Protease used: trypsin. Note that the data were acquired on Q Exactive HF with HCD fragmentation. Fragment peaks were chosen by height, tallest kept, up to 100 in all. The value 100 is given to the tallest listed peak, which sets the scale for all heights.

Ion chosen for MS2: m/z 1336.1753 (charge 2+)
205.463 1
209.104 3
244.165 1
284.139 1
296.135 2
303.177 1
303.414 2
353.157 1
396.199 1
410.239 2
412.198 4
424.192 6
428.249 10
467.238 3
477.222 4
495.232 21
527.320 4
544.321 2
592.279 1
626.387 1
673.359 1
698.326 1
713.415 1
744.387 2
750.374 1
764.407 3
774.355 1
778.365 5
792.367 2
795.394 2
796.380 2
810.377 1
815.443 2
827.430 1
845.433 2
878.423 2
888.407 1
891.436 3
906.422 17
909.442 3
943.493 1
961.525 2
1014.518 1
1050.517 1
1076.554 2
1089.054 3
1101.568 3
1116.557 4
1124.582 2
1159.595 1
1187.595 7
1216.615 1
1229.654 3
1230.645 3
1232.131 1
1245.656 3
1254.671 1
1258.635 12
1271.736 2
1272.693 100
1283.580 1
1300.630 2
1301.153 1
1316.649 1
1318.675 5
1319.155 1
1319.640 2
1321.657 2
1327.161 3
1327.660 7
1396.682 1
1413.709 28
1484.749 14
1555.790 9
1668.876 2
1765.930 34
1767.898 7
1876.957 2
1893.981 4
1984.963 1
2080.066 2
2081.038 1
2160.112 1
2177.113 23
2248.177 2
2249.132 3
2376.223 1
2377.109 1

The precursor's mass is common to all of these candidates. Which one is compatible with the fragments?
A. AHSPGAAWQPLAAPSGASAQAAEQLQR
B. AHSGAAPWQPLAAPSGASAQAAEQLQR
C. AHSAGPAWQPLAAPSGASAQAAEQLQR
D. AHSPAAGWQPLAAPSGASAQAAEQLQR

Answer: B
b and y ions matched: 28 for A, 35 for B, 31 for C and 28 for D.

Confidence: 99%
Ion assignments: 303.177 is y2 +QR, 544.321 is y4 +QL, 673.359 is y5 +E, 744.387 is y6 +A, 815.443 is y7 +A, 943.493 is y8 +Q, 1014.518 is y9 +A, 1101.568 is y10 +S, 1316.649 is y13 +SGA, 1413.709 is y14 +P, 1484.749 is y15 +A, 1555.790 is y16 +A, 1668.876 is y17 +L, 1765.930 is y18 +P, 1893.981 is y19 +Q, 2080.066 is y20 +W, 2177.113 is y21 +P, 1089.054 is y21^2, 2248.177 is y22 +A, 1124.582 is y22^2, 2376.223 is y24 +GA, 1232.131 is y25^2 +S, 1300.630 is y26^2 +H, 209.104 is b2 +AH, 296.135 is b3 +S, 353.157 is b4 +G, 424.192 is b5 +A, 495.232 is b6 +A, 592.279 is b7 +P, 778.365 is b8 +W, 906.422 is b9 +Q, 1116.557 is b11 +PL, 1187.595 is b12 +A, 1258.635 is b13 +A, 750.374 is b16^2 +PSG, 1396.682 is y14-NH3, 1876.957 is y19-NH3, 2160.112 is y21-NH3, 477.222 is b6-H2O, 888.407 is b9-H2O, 396.199 is a5, 467.238 is a6, 878.423 is a9, 1159.595 is a12, 1230.645 is a13, 1327.161 is parent-H2O^2, 1327.660 is parent-NH3^2, 284.139 is internal PW, 410.239 is internal QPLA, 412.198 is internal PWQ